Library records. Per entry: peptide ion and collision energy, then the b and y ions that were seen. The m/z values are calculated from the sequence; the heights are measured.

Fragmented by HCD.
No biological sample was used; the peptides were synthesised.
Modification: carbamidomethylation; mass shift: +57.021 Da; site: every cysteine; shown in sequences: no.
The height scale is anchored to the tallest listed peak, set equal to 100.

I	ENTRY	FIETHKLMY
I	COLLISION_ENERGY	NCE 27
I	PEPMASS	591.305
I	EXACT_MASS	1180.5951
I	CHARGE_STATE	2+
|mass/charge|norm. int.|label|
|:-:|:-:|:-:|
|182.081|49|y1|
|261.160|77|b2|
|313.122|39|y2|
|346.183|2|y5(2+)|
|378.706|3|b6(2+)|
|390.202|16|b3|
|396.707|11|y6(2+)|
|435.248|23|b7(2+)|
|461.229|38|y7(2+)|
|491.250|5|b4|
|500.768|59|b8(2+)|
|517.771|44|y8(2+)|
|554.301|27|y4|
|628.309|9|b5|
|691.360|33|y5|
|756.404|23|b6|
|792.407|49|y6|
|869.488|39|b7|
|921.450|100|y7|
|1000.528|17|b8|
|1034.534|9|y8|
END

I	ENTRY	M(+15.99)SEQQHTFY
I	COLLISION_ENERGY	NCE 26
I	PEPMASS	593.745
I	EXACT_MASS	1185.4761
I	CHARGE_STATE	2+
|mass/charge|norm. int.|label|
|:-:|:-:|:-:|
|182.081|100|y1|
|235.075|36|b2|
|329.150|28|y2|
|364.117|19|b3|
|429.674|26|b7(2+)|
|492.176|8|b4|
|503.208|30|b8(2+)|
|567.256|21|y4|
|620.234|8|b5|
|695.315|14|y5|
|757.293|9|b6|
|823.373|21|y6|
|858.341|24|b7|
|952.416|30|y7|
|1039.448|23|y8|
END

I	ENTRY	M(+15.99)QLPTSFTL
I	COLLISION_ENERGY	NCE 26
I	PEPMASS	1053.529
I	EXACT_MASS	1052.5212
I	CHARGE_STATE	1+
|mass/charge|norm. int.|label|
|:-:|:-:|:-:|
|276.101|16|b2|
|389.185|38|b3|
|587.286|6|b5|
|665.350|100|y6|
|674.318|5|b6|
|778.435|17|y7|
|821.386|16|b7|
|922.434|9|b8|
END